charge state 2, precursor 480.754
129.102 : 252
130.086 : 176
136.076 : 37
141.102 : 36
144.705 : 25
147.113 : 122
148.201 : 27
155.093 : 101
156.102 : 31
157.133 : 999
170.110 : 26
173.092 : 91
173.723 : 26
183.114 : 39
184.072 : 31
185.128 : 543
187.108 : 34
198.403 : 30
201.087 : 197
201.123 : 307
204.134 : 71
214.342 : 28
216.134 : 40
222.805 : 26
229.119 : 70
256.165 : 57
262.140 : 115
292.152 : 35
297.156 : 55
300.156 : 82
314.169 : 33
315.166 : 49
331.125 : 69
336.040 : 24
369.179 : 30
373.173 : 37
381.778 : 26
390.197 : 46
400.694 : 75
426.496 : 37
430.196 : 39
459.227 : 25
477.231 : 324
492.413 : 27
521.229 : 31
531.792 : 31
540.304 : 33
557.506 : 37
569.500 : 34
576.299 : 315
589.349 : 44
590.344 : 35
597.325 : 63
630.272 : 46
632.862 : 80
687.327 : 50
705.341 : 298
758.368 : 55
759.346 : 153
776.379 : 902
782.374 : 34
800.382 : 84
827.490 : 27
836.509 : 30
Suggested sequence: ALAEVSQDK, near certain, 99%
Calculated monoisotopic mass: 959.4924 Da; Cleavages seen: 7 of 8; From protein: PHD and RING finger domain-containing protein 1-like (LOC113500189, A0A7E5W7U6); Location: 1077-1085; Observed mass: 959.493 Da; Stretches of unproven order: A1-L2
Fragment annotation: 129.102 = y1-H2O, 130.086 = y1-NH3, 147.113 = y1, 157.133 = a2, 173.092 = internal AE-CO, 185.128 = b2, 187.108 = internal VS, 201.087 = internal AE, 201.123 = internal EV-CO, 229.119 = internal EV, 256.165 = b3, 262.140 = y2, 297.156 = internal VSQ-H2O, 300.156 = internal AEV, 314.169 = internal LAE, 315.166 = internal VSQ, 331.125 = internal SQD, 373.173 = y3-NH3, 390.197 = y3, 430.196 = internal VSQD, 477.231 = y4, 576.299 = y5, 687.327 = y6-H2O, 705.341 = y6, 758.368 = y7-H2O, 759.346 = y7-NH3, 776.379 = y7

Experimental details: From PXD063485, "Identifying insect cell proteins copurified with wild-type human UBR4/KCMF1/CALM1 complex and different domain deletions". The sample is from Trichoplusia ni. Sample details: strain: High Five cells; material: purified recombinant human UBR4/KCMF1/CALM1 complex with copurified insect proteins; extract: HisTrap affinity and size-exclusion purification. Proteins were digested with trypsin. Instrument: Orbitrap Exploris 480; fragmentation: HCD.